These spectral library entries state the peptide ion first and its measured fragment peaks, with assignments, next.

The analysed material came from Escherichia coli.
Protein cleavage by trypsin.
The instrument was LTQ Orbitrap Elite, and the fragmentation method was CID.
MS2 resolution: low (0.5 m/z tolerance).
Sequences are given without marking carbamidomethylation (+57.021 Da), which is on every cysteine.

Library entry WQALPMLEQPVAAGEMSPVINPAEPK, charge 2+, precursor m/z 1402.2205
471.3(8%) = a4
541.1(18%) = y5
599.4(5%)
654.4(8%)
655.4(22%) = y6
656.2(9%) = y6 13C
657.3(6%)
741.4(6%)
757.3(7%)
768.4(5%) = y7
795.5(8%)
840.2(12%) = b7
952.4(5%) = b8-17
964.5(27%) = y9
965.8(6%)
969.5(9%) = b8
970.4(7%)
984.6(12%)
1051.5(29%) = y10
1052.5(9%) = y10 13C
1097.4(29%) = b9
1098.2(7%) = b9 13C
1099.0(8%)
1153.2(34%) = y22^2
1182.4(19%) = y11
1183.5(9%) = y11 13C
1209.8(7%) = y23^2
1210.9(6%)
1293.7(16%) = b11
1294.6(6%)
1311.7(6%) = y12
1312.8(9%)
1347.7(6%) = b12-17
1364.7(14%) = b12
1365.7(9%) = b12 13C
1368.5(51%) = y13
1369.7(35%) = y13 13C
1370.8(15%)
1435.7(6%) = b13
1436.8(6%) = b13 13C
1439.6(36%) = y14
1440.8(23%) = y14 13C
1510.7(34%) = y15
1511.7(15%) = y15 13C
1512.7(10%)
1621.5(5%)
1622.3(6%)
1650.7(6%)
1706.7(100%) = y17
1707.7(100%) = y17 13C
1708.7(33%)
1752.6(9%)
1817.7(10%)
1818.9(16%)
1834.9(18%) = y18
1835.9(21%) = y18 13C
1836.6(10%)
1837.5(6%)
1839.9(10%) = b17
1840.6(11%)
1946.2(5%)
1963.9(16%) = y19
1965.0(15%) = y19 13C
1965.8(10%)
Certainty: 0.99

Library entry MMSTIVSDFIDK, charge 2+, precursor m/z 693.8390
234.9(11%) = a2
262.1(4%) = y2
262.9(18%) = b2
349.9(6%) = b3
375.1(5%) = y3
376.2(4%)
397.3(4%)
415.1(12%)
433.0(11%) = b4-18
434.1(3%)
451.1(5%) = b4
452.2(5%)
488.1(3%)
514.2(3%)
518.0(3%)
522.1(6%) = y4
528.2(21%)
529.1(3%)
532.2(3%)
536.1(7%) = a5
537.2(3%)
544.9(4%)
546.2(22%) = b5-18
547.1(6%)
563.1(3%)
564.2(32%) = b5
565.2(7%) = b5 13C
580.3(3%)
581.3(3%)
627.2(6%)
628.2(4%)
637.3(12%) = y5
638.5(5%)
645.2(11%) = b6-18
646.1(3%) = b6-18 13C
663.2(17%) = b6
664.2(4%) = b6 13C
666.5(3%)
675.1(6%)
676.0(31%)
677.4(3%)
685.0(16%) = precursor-18^2
723.7(3%)
724.3(43%) = y6
725.3(14%) = y6 13C
732.4(4%) = b7-18
750.4(3%) = b7
770.4(6%)
771.5(3%)
805.3(3%) = y7-18
823.3(100%) = y7
824.4(40%) = y7 13C
865.3(3%) = b8
889.4(3%)
936.4(18%) = y8
937.6(8%) = y8 13C
1037.5(9%) = y9
1038.7(4%) = y9 13C
1088.4(5%)
1106.4(3%) = y10-18
1107.6(4%)
1124.5(50%) = y10
1125.5(23%) = b10
1255.6(3%) = y11
Certainty: 0.99

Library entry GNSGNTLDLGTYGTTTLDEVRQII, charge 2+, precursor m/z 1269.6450
529.2(61%) = y4
530.4(16%) = y4 13C
609.3(19%)
611.2(15%)
628.4(34%) = y5
679.2(12%)
742.1(16%) = b8-17
757.6(35%) = y6
759.4(15%) = b8
837.7(20%)
854.4(17%) = b9-18 or y7-18
855.3(27%) = b9-17
856.2(15%) = b9-17 13C
872.5(32%) = y7
873.7(50%)
985.4(32%) = y8
1086.5(47%) = y9
1087.7(35%) = y9 13C
1092.0(16%)
1103.3(16%) = y20-18^2
1130.6(20%)
1138.5(13%)
1141.5(12%)
1147.8(24%)
1158.6(17%)
1175.5(41%) = b12-18
1176.6(25%)
1177.5(23%)
1178.6(12%)
1186.5(16%)
1187.1(64%)
1187.8(21%) = y10
1188.6(29%)
1195.5(58%)
1204.9(19%)
1233.6(15%) = b13-17
1251.7(15%)
1252.8(14%)
1288.7(23%) = y11
1289.7(12%) = y11 13C
1317.9(16%)
1345.7(80%) = y12
1346.7(75%) = y12 13C
1347.8(29%)
1399.8(13%)
1499.8(18%)
1508.8(38%) = y13
1509.9(15%) = y13 13C
1536.4(39%)
1609.7(47%) = y14
1610.6(16%) = y14 13C
1648.8(20%) = b17-18 or y15-18
1649.8(27%) = y15-17 or b17-17
1666.7(100%) = y15 or b17
1667.7(87%)
1668.9(30%)
1779.8(53%) = y16
1780.8(52%) = y16 13C
1781.8(26%)
1782.9(18%)
1893.9(15%)
1895.0(41%) = y17
1895.9(41%) = y17 13C
1897.1(23%)
Certainty: 0.99

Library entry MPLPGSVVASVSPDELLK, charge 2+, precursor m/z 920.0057
294.1(6%)
324.1(6%) = b3-18
341.1(8%)
342.1(48%) = b3
343.0(9%)
422.1(8%) = b4-17
440.2(11%)
455.2(7%)
502.3(10%) = y4
511.2(16%)
512.4(6%)
654.3(7%) = a7
664.3(15%) = b7-18
665.4(6%) = b7-18 13C
679.2(8%)
682.3(17%) = b7
683.3(6%) = b7 13C
684.3(6%)
708.4(6%)
714.4(42%) = y6
715.4(12%) = y6 13C
721.4(8%)
740.5(6%) = y15-18^2
749.6(86%) = y15^2
753.5(6%) = a8
781.4(27%) = b8
782.4(11%) = b8 13C
783.4(7%)
801.4(100%) = y7
802.4(36%) = y7 13C
803.4(10%)
805.8(20%) = y16^2
806.5(15%)
807.3(11%)
852.4(16%) = b9
853.6(8%)
854.7(7%)
900.4(27%) = y8
901.4(15%) = y8 13C
902.3(12%)
987.5(58%) = y9
988.6(29%) = y9 13C
1020.4(18%) = b11-18
1021.6(12%) = b11-18 13C
1038.5(26%) = b11
1039.5(11%) = b11 13C
1058.5(90%) = y10
1059.5(42%) = y10 13C
1060.5(9%)
1108.6(6%) = b12-17
1125.6(14%) = b12
1126.6(6%) = b12 13C
1157.6(82%) = y11
1158.6(48%) = y11 13C
1159.5(14%)
1256.8(15%) = y12
1257.8(9%) = y12 13C
1337.5(8%) = b14
1343.6(8%) = y13
1400.7(11%) = y14
1497.7(81%) = y15
1498.7(56%) = y15 13C
1499.8(23%)
1610.9(8%) = y16
Certainty: 0.99

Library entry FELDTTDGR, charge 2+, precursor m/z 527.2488
185.9(13%)
186.9(2%)
229.1(2%)
231.9(12%) = y2
248.9(48%) = a2
250.0(8%)
273.9(2%)
276.9(81%) = b2
277.9(16%)
345.8(2%)
347.0(8%) = y3
353.0(2%)
354.0(2%)
367.0(3%)
380.1(2%)
389.0(4%)
390.0(19%) = b3
391.1(4%) = b3 13C
413.0(2%)
414.0(2%)
430.1(1%)
436.1(2%)
442.0(2%)
444.4(2%)
448.1(15%) = y4
449.0(4%) = y4 13C
450.0(2%)
453.9(2%)
463.0(2%)
477.6(2%)
484.2(2%)
491.0(2%)
492.1(2%)
493.0(4%)
496.5(5%)
499.1(2%)
500.2(5%)
505.1(21%) = b4
505.9(6%) = b4 13C
509.1(17%)
510.0(23%)
511.0(6%)
518.4(67%) = precursor-18^2
549.0(19%) = y5
550.1(5%) = y5 13C
596.3(2%)
606.1(7%) = b5
607.6(2%)
646.2(4%) = y6-18
647.2(2%) = y6-18 13C
664.1(39%) = y6
665.1(13%) = y6 13C
666.1(4%)
707.2(2%) = b6
759.2(5%) = y7-18
776.3(2%)
777.2(100%) = y7
778.1(39%) = y7 13C
779.2(11%)
822.1(6%) = b7
823.1(2%) = b7 13C
824.1(2%)
906.2(2%) = y8
907.3(2%)
Certainty: 0.99